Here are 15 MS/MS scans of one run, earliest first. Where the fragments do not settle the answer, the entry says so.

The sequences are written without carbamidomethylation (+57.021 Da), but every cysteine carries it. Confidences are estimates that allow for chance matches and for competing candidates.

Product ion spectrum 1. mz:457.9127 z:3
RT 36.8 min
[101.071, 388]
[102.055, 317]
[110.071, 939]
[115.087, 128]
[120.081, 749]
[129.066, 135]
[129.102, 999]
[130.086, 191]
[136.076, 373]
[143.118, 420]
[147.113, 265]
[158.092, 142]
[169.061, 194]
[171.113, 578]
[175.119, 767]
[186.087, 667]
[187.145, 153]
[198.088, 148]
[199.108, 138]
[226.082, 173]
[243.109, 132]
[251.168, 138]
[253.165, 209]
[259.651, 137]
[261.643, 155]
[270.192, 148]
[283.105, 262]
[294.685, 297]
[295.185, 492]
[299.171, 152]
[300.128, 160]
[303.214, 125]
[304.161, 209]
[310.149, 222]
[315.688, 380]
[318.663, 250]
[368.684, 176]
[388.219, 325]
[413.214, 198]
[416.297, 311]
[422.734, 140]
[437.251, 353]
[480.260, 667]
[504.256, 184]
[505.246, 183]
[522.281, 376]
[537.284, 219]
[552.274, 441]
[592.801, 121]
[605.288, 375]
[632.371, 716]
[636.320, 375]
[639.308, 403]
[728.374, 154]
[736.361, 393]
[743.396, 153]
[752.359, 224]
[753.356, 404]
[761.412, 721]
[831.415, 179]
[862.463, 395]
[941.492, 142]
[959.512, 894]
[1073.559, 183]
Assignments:
| m/z | ion |
|---|---|
| 129.102 | y1-H2O |
| 959.512 | y8 |
| 761.412 | y6 |
| 632.371 | y5 |
| 480.260 | y8²⁺ |
| 171.113 | b2 |
| 143.118 | a2 |
| 862.463 | y7 |
| 101.071 | imm(Q) |
| 102.055 | imm(E) |
| 416.297 | y3 |
| 147.113 | y1 |
| 537.284 | y9²⁺ |
| 413.214 | b4 |
| 130.086 | y1-NH3 |
| 1073.559 | y9 |
| 300.128 | internal-GQN |
| 743.396 | y6-H2O |
| 299.171 | b3 |
| 422.734 | y7-H2O²⁺ |
| 303.214 | y2 |
| 592.801 | y10-NH3²⁺ |
Candidate: LGQNPTESEIRK
Chance of being right: 0.99
Modified residues: none; Elemental formula: C57H98N18O21

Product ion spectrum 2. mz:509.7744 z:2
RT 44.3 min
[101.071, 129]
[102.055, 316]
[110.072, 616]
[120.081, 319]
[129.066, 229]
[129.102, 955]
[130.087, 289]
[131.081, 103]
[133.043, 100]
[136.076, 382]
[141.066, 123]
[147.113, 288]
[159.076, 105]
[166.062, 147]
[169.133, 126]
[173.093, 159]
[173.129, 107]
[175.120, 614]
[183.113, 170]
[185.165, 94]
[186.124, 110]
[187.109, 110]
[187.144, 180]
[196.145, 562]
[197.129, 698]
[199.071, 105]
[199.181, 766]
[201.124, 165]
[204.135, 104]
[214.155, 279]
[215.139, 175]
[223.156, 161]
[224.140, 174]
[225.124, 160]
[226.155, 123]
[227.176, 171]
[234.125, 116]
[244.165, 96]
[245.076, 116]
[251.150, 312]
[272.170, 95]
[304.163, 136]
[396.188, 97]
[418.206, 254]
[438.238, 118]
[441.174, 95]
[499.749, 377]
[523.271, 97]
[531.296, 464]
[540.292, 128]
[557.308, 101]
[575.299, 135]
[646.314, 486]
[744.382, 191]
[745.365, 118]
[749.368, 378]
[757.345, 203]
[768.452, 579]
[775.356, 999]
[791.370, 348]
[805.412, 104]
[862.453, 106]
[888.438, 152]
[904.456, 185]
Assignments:
| m/z | ion |
|---|---|
| 129.102 | y1-H2O |
| 199.181 | a2 |
| 110.072 | imm(H) |
| 791.370 | y7 |
| 120.081 | imm(F) |
| 102.055 | imm(E) |
| 130.087 | y1-NH3 |
| 147.113 | y1 |
| 904.456 | y8 |
| 227.176 | b2 |
| 575.299 | y5 |
| 438.238 | y4 |
| 187.109 | y2-NH3 |
| 186.124 | y2-H2O |
| 204.135 | y2 |
| 396.188 | y7²⁺ |
| 441.174 | internal-SEHS |
Candidate: ILSEHSFGK isolated at M+1
Chance of being right: 0.45
Not ruled out: IISEHSFGK isolated at M+1 (0.45)
The I/L forms fit the peaks equally well.

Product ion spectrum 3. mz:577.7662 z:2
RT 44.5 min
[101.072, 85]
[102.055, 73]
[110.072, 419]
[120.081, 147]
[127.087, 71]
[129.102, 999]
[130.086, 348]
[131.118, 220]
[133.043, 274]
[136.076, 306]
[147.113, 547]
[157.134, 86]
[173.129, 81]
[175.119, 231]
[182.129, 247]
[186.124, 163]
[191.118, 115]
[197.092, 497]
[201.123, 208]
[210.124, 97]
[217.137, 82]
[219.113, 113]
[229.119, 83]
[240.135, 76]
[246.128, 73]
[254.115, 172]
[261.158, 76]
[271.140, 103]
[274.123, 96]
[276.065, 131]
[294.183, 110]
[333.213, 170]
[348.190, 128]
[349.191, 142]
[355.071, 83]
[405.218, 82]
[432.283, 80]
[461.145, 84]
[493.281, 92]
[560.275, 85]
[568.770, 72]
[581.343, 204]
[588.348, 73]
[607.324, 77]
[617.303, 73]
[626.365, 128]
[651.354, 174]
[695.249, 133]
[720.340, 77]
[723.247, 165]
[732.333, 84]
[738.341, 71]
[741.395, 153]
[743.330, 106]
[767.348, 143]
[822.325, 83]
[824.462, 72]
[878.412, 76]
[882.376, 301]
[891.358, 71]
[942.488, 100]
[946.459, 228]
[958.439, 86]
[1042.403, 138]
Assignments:
| m/z | ion |
|---|---|
| 129.102 | y1-H2O |
| 147.113 | y1 |
| 197.092 | b2 |
| 110.072 | imm(H) |
| 130.086 | y1-NH3 |
| 133.043 | imm(C(cam)) |
| 254.115 | b3 |
| 333.213 | y3 |
| 723.247 | b7 |
| 741.395 | y7 |
| 626.365 | y6 |
| 958.439 | y9 |
| 822.325 | b8 |
| 432.283 | y4 |
| 568.770 | precursor-H2O²⁺ |
| 891.358 | b9-H2O |
Candidate: VN(-nh3)GCDGHVSVK
Chance of being right: 0.75

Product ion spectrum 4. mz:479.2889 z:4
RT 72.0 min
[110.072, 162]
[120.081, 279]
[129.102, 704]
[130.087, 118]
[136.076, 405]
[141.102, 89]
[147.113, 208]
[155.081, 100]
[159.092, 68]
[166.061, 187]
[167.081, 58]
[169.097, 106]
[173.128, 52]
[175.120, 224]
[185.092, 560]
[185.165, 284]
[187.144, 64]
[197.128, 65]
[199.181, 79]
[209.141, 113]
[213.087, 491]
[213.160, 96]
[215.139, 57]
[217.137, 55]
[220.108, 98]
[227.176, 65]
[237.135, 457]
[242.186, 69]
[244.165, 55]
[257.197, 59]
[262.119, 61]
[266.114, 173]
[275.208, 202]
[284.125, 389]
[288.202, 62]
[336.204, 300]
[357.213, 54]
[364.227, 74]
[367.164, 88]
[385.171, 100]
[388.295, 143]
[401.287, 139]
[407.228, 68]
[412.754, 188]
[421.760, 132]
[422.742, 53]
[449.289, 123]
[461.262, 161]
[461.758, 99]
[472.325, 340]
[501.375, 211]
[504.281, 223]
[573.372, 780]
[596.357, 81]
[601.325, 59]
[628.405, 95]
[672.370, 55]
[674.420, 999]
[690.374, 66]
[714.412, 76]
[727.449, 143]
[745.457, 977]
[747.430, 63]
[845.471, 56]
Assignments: none made
Candidate: no confident match

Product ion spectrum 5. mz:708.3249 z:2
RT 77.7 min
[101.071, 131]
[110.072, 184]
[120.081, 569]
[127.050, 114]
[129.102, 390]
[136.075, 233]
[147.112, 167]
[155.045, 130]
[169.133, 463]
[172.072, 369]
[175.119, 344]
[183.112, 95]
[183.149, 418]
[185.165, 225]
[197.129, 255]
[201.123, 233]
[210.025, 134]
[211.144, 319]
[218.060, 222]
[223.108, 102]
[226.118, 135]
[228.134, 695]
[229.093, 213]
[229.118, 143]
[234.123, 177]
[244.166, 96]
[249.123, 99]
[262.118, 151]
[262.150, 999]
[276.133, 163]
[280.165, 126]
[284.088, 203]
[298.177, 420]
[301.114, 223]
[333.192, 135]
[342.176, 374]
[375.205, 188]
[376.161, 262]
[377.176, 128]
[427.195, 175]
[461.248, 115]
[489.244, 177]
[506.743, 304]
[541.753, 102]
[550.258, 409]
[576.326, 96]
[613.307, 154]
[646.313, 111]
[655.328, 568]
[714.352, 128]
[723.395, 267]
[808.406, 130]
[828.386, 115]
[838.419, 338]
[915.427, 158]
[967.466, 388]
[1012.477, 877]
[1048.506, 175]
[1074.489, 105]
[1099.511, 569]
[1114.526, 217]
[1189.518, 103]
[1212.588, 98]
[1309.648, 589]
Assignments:
| m/z | ion |
|---|---|
| 120.081 | imm(F) |
| 967.466 | y7 |
| 172.072 | b2 |
| 175.119 | y1 |
| 838.419 | y6 |
| 723.395 | y5 |
| 301.114 | b3 |
| 1114.526 | y8 |
| 284.088 | b3-NH3 |
| 155.045 | b2-NH3 |
| 576.326 | y4 |
Candidate: GNEFEDFCLKR isolated at M+1
Chance of being right: 0.99
Modified residues: only the fixed ones; Elemental formula: C61H91N17O20S

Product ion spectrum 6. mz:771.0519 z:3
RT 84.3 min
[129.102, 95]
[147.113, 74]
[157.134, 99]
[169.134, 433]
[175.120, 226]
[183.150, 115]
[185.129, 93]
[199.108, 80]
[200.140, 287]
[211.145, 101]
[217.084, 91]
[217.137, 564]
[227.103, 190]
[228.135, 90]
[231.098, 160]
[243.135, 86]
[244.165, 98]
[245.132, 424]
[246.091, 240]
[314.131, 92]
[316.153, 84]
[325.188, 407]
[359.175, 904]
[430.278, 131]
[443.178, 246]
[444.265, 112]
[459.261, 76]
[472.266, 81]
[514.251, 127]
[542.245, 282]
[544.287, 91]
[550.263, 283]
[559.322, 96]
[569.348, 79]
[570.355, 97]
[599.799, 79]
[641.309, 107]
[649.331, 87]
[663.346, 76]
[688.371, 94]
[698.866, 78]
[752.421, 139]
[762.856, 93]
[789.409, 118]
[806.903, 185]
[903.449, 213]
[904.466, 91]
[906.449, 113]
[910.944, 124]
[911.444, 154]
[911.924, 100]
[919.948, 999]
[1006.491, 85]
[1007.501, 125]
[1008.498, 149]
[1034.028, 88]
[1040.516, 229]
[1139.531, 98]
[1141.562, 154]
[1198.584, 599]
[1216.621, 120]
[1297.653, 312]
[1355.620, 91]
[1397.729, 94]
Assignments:
| m/z | ion |
|---|---|
| 919.948 | y17²⁺ |
| 359.175 | b3 |
| 1198.584 | y11 |
| 217.137 | a2 |
| 245.132 | b2 |
| 325.188 | internal-NLP |
| 1297.653 | y12 |
| 200.140 | internal-NL-CO |
| 542.245 | internal-PESEV |
| 443.178 | internal-PESE |
| 246.091 | internal-MN |
| 1040.516 | y9 |
| 175.120 | y1 |
| 903.449 | y8 |
| 227.103 | internal-PE |
| 806.903 | y15²⁺ |
| 231.098 | internal-TE |
| 911.444 | y17-NH3²⁺ |
| 1141.562 | y10 |
| 430.278 | y4 |
| 910.944 | y17-H2O²⁺ |
| 789.409 | y7 |
| 183.150 | internal-LP-CO |
| 211.145 | internal-LP |
| 559.322 | y5 |
| 688.371 | y6 |
| 217.084 | internal-ES |
| 228.135 | internal-NL |
| 649.331 | y12²⁺ |
| 316.153 | internal-SEV |
| 199.108 | internal-PE-CO |
| 599.799 | y11²⁺ |
| 698.866 | y13²⁺ |
Candidate: IMNLPESEVVGTHNTEEGVVR isolated at M+1
Chance of being right: 0.99
Modified residues: none; Elemental formula: C97H160N28O35S

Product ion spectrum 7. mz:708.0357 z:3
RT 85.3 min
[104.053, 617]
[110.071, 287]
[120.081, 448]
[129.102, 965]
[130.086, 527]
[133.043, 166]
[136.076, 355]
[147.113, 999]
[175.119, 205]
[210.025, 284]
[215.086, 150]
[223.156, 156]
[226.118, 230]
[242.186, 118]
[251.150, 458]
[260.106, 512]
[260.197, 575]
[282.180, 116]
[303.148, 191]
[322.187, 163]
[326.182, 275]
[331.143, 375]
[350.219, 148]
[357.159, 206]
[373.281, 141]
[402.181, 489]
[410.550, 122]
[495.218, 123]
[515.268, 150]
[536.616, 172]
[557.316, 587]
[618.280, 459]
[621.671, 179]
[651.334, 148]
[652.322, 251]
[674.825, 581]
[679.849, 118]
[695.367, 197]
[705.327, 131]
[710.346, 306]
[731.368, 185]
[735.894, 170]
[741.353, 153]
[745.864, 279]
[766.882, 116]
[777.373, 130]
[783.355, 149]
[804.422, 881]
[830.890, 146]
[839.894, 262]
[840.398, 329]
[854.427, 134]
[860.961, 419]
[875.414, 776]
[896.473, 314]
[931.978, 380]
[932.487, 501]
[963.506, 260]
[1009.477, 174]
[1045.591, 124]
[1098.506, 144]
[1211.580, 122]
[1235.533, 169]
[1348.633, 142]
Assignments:
| m/z | ion |
|---|---|
| 147.113 | y1 |
| 129.102 | y1-H2O |
| 804.422 | y14²⁺ |
| 875.414 | b17²⁺ |
| 104.053 | imm(M) |
| 557.316 | y10²⁺ |
| 260.197 | y2 |
| 130.086 | y1-NH3 |
| 260.106 | b3 |
| 402.181 | b5 |
| 251.150 | internal-IH |
| 860.961 | y15²⁺ |
| 331.143 | b4 |
| 840.398 | b16²⁺+i |
| 896.473 | y16²⁺ |
| 110.071 | imm(H) |
| 839.894 | b16²⁺ |
| 652.322 | b7 |
| 303.148 | a4 |
| 621.671 | y17³⁺ |
| 1009.477 | b10 |
| 735.894 | y13²⁺ |
| 322.187 | internal-AIH |
| 223.156 | internal-IH-CO |
| 515.268 | b6 |
| 830.890 | b16-H2O²⁺ |
| 373.281 | y3 |
| 495.218 | internal-HLED |
| 242.186 | y2-H2O |
Candidate: AGMAAIHLEDDKEPT(fo)AAILK
Chance of being right: 0.80

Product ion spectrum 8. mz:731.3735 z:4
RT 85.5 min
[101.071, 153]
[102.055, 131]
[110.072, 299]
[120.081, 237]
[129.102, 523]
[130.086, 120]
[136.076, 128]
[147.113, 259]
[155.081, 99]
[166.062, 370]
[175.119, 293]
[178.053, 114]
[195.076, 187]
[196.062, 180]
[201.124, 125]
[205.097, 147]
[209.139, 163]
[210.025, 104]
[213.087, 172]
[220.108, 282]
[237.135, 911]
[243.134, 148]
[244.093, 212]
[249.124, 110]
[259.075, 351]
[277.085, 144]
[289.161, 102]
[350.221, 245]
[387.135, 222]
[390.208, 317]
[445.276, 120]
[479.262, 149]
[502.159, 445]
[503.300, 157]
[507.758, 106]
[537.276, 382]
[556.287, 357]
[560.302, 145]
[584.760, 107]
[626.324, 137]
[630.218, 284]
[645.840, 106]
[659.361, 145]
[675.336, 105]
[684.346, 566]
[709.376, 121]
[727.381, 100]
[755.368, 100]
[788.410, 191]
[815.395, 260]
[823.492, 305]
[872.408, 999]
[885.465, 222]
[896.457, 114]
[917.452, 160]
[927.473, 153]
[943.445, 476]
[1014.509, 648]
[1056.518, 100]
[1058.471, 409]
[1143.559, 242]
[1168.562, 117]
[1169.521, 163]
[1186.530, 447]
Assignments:
| m/z | ion |
|---|---|
| 237.135 | b2 |
| 1014.509 | y9 |
| 129.102 | y1-H2O |
| 556.287 | y10²⁺ |
| 110.072 | imm(H) |
| 815.395 | y22³⁺ |
| 147.113 | y1 |
| 350.221 | b3 |
| 120.081 | imm(F) |
| 788.410 | y7 |
| 209.139 | a2 |
| 917.452 | y8 |
| 101.071 | imm(Q) |
| 479.262 | b4 |
| 560.302 | y5 |
| 659.361 | y6 |
| 626.324 | b5 |
| 102.055 | imm(E) |
| 709.376 | b6-H2O |
| 445.276 | y4 |
| 130.086 | y1-NH3 |
| 1168.562 | y11 |
| 507.758 | y9²⁺ |
| 755.368 | b20³⁺ |
| 727.381 | b6 |
Candidate: VHIEFTEGEN(deam)KIKVEGPPEEVDQAVK
Chance of being right: 0.75
Not ruled out: VHIEFTEGENKIKVEGPPEEVDQAVK isolated at M+1 (0.10)
The 1 Da shift has two readings: isotope or deamidation.

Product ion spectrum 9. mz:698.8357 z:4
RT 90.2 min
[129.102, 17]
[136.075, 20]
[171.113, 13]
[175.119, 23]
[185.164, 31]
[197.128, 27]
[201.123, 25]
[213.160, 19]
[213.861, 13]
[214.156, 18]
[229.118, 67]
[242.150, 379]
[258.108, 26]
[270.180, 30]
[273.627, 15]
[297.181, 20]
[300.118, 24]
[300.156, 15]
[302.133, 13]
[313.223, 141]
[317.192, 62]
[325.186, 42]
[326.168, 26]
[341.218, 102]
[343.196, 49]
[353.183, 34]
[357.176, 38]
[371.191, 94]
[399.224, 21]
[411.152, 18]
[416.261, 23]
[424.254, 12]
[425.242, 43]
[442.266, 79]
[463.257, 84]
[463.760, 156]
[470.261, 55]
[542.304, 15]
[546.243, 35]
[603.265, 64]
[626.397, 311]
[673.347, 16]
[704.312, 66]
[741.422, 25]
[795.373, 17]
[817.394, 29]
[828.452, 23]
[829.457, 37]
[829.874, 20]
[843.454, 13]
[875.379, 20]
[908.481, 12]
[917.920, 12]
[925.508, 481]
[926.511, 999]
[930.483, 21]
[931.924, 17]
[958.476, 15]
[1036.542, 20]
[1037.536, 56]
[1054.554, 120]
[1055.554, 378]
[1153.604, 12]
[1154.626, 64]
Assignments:
| m/z | ion |
|---|---|
| 603.265 | y6 |
| 357.176 | b7-NH3²⁺ |
| 546.243 | y5 |
| 175.119 | y1 |
| 930.483 | a9 |
| 673.347 | b6 |
| 958.476 | b9 |
| 273.627 | y5²⁺ |
| 542.304 | b5 |
| 843.454 | b8 |
| 302.133 | y6²⁺ |
Candidate: QRGSIMGLDKEGADDCILLNGPCGGR isolated at M+3
Chance of being right: 0.85
Not ruled out: QRGSIMGLDKEGADDCILLN(deam)GPCGGR isolated at M+2 (0.05)
The 1 Da shift has two readings: isotope or deamidation.
Modified residues: only the fixed ones; Elemental formula: C112H189N37O40S3

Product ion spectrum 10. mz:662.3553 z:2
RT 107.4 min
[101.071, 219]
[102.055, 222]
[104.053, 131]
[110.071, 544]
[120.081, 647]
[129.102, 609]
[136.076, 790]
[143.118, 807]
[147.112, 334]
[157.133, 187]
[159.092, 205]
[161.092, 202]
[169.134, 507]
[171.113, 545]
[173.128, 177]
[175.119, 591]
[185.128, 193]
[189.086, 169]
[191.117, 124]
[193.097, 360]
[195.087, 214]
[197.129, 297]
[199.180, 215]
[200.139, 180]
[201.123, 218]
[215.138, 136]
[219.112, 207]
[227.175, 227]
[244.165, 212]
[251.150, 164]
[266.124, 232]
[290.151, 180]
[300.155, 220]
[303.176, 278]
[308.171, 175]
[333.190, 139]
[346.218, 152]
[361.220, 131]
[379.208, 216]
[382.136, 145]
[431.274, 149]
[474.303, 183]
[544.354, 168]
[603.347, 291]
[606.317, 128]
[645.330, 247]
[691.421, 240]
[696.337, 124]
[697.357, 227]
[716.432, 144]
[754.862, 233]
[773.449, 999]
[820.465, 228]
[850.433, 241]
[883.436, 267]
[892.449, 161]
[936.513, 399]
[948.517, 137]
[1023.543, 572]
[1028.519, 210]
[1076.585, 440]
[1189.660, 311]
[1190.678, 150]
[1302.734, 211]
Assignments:
| m/z | ion |
|---|---|
| 773.449 | y7 |
| 143.118 | a2 |
| 136.076 | imm(Y) |
| 175.119 | y1 |
| 1023.543 | y9 |
| 171.113 | b2 |
| 936.513 | y8 |
| 603.347 | y5 |
| 102.055 | imm(E) |
| 300.155 | b3 |
| 474.303 | y4 |
| 716.432 | y6 |
| 361.220 | y3 |
Candidate: GLESYGLEIVSR isolated at M+1
Chance of being right: 0.99
Modified residues: none; Elemental formula: C58H95N15O20

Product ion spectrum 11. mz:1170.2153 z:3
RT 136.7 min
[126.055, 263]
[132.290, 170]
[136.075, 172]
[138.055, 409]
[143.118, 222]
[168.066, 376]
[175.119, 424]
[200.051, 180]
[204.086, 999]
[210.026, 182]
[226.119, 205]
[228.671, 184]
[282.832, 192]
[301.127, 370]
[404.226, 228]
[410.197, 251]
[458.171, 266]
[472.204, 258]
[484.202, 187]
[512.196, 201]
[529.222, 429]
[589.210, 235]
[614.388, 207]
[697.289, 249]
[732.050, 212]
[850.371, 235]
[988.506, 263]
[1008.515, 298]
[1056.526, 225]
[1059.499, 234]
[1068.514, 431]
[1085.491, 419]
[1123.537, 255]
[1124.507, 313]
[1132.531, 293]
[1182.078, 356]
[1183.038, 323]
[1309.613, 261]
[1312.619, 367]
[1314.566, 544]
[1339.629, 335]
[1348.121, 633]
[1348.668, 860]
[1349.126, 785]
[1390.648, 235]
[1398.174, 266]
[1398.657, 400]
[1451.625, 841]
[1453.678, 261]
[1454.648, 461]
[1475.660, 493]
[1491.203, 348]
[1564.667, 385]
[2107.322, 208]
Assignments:
| m/z | ion |
|---|---|
| 1451.625 | y12 |
| 1348.121 | y23²⁺ |
| 1314.566 | y11 |
| 529.222 | b5 |
| 175.119 | y1 |
| 1085.491 | y9 |
| 1312.619 | y22²⁺ |
| 1182.078 | y20²⁺ |
| 1339.629 | y23-NH3²⁺ |
| 1132.531 | y19²⁺ |
| 472.204 | internal-LDNE |
| 1123.537 | y19-H2O²⁺ |
| 697.289 | b7-NH3 |
| 1059.499 | y18-NH3²⁺ |
| 404.226 | y3 |
| 143.118 | a2 |
| 512.196 | b5-NH3 |
Candidate: GLDNEGQVANFVETEQIVIHNDTSCSFVQTR isolated at M+1
Chance of being right: 0.60
Not ruled out: GLDNEGQ(deam)VANFVETEQIVIHNDTSCSFVQTR (0.15); GLDN(deam)EGQVANFVETEQIVIHNDTSCSFVQTR (0.10)
The 1 Da shift has two readings: isotope or deamidation.

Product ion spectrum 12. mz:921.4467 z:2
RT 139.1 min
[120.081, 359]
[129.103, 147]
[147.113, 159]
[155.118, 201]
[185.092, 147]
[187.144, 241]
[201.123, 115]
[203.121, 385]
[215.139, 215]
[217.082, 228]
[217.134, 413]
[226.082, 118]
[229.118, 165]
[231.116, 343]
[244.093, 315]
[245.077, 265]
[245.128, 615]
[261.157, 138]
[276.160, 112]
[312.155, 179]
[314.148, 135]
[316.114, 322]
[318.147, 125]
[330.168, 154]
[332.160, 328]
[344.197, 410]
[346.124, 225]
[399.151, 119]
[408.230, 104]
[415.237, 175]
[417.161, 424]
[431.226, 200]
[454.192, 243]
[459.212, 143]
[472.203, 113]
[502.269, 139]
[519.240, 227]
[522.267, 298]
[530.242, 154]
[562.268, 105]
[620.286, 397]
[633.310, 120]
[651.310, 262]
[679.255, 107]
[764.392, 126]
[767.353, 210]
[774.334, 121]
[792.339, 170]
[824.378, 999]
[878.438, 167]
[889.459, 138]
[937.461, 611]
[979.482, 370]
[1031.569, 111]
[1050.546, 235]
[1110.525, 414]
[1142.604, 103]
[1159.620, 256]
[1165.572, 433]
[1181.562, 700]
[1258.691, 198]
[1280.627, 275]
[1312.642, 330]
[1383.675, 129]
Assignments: none made
Candidate: not identified

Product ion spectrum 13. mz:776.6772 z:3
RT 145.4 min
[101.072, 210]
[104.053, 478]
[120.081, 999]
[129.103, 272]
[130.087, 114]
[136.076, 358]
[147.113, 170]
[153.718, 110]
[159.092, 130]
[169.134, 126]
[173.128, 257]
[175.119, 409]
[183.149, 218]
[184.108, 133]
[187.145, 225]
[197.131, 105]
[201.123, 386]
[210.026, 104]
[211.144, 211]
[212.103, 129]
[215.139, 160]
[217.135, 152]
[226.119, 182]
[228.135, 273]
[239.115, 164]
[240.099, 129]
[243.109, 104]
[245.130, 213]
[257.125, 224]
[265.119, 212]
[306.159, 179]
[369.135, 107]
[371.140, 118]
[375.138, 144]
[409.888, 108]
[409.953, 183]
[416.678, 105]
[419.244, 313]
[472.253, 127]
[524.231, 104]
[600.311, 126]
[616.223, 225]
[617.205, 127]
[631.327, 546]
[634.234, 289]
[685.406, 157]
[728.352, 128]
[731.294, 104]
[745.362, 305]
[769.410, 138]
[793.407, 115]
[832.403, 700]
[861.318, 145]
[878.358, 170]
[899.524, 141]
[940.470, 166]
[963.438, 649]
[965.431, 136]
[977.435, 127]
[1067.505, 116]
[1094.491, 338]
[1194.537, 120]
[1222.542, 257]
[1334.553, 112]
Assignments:
| m/z | ion |
|---|---|
| 120.081 | imm(F) |
| 832.403 | y7 |
| 963.438 | y8 |
| 631.327 | y5 |
| 104.053 | imm(M) |
| 175.119 | y1 |
| 1094.491 | y9 |
| 419.244 | y3 |
| 745.362 | y6 |
| 634.234 | b5 |
| 228.135 | internal-VQ |
| 1222.542 | y10 |
| 616.223 | b5-H2O |
| 257.125 | internal-QQ |
| 245.130 | internal-PF |
| 101.072 | a1 |
| 306.159 | y2 |
| 878.358 | b7 |
| 217.135 | internal-PF-CO |
| 861.318 | b7-NH3 |
| 375.138 | internal-MEN |
| 184.108 | internal-NP-CO |
| 212.103 | internal-NP |
| 728.352 | y6-NH3 |
| 977.435 | b8 |
| 617.205 | b5-NH3 |
| 731.294 | b6 |
Candidate: QMMENPFVQQMMSNPDIMR isolated at M+1
Chance of being right: 0.98
Modified residues: none; Elemental formula: C96H155N27O30S5

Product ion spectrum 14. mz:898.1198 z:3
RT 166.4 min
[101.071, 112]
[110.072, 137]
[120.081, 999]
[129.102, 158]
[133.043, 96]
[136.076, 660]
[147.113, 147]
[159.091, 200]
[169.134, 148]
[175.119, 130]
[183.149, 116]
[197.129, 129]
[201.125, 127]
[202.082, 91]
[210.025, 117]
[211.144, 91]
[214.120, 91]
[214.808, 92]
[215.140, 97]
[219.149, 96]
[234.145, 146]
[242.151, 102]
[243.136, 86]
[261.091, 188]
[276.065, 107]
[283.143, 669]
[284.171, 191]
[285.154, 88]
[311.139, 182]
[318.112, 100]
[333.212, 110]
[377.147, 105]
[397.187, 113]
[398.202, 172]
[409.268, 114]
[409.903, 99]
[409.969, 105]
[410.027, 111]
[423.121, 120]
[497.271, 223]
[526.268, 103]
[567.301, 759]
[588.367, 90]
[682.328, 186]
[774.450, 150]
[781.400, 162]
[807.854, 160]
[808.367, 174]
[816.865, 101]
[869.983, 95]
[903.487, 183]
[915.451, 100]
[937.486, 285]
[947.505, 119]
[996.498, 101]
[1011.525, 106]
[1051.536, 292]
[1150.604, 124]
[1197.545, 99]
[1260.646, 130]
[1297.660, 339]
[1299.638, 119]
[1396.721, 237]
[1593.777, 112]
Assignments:
| m/z | ion |
|---|---|
| 159.091 | imm(W) |
| 261.091 | b2 |
| 903.487 | y8 |
| 129.102 | y1-H2O |
| 774.450 | y7 |
| 147.113 | y1 |
| 234.145 | y2 |
| 1260.646 | y11 |
| 101.071 | imm(Q) |
| 333.212 | y3 |
| 318.112 | b3 |
| 215.140 | y4-NH3²⁺ |
| 133.043 | imm(C(cam)) |
| 588.367 | y6 |
Candidate: MEGIAVNLQCNSIEDLEWAAIVSK isolated at M+2
Chance of being right: 0.80
Not ruled out: MEGIAVN(deam)LQCNSIEDLEWAAIVSK isolated at M+1 (0.05)
The 1 Da shift has two readings: isotope or deamidation.

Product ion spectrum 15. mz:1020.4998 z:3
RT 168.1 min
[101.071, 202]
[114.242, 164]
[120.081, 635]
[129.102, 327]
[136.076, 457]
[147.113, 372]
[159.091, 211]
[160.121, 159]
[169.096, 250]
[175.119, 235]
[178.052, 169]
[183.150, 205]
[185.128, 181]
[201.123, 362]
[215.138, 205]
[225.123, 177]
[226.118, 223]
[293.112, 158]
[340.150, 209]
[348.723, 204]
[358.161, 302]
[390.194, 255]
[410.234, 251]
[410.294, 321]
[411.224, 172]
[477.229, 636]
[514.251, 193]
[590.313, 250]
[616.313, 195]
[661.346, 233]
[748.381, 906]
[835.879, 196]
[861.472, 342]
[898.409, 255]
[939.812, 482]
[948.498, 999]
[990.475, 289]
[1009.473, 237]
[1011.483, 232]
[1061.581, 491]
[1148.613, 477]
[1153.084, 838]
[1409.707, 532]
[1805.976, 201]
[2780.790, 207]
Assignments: none made
Candidate: no reliable match

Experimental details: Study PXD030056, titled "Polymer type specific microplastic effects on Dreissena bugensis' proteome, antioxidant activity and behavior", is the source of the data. Organism of origin: Dreissena rostriformis bugensis. The sample: material: digestive gland. The proteins underwent trypsin digestion. The mass spectrometer was Q Exactive HF-X.